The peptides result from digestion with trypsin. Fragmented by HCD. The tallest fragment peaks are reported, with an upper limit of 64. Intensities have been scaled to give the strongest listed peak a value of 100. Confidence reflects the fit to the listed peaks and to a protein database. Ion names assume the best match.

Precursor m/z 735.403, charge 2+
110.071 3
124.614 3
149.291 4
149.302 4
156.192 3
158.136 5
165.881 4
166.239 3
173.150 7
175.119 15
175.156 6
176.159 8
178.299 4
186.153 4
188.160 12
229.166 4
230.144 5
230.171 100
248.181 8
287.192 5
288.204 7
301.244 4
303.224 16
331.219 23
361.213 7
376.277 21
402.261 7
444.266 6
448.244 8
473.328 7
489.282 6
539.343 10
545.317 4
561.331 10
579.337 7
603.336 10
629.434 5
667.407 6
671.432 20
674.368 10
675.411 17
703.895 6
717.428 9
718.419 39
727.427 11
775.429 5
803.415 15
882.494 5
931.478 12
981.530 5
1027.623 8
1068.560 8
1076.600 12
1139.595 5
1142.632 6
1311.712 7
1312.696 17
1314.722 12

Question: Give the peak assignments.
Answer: y1 +K[+229.1629] = 376.277, y2 +Y = 539.343, y3 +Q = 667.407, y6 +NAE = 981.530, y7 +S = 1068.560, y8 +A = 1139.595, b1 +[+229.1629]-T = 331.219, b2 +A = 402.261, b3 +S = 489.282, b4 +N = 603.336, b5 +A = 674.368, b6 +E = 803.415, b7 +Q = 931.478, a1 = 303.224, whole tag = 230.171

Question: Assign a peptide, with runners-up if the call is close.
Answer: [+229.1629]-TASNAEQYK[+229.1629]
Posterior probability: 0.99
Other possibilities: nothing close

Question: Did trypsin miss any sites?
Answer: No missed sites.

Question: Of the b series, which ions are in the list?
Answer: b1, b2, b3, b4, b5, b6 and b7.

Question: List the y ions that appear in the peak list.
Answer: y1, y2, y3, y6, y7 and y8.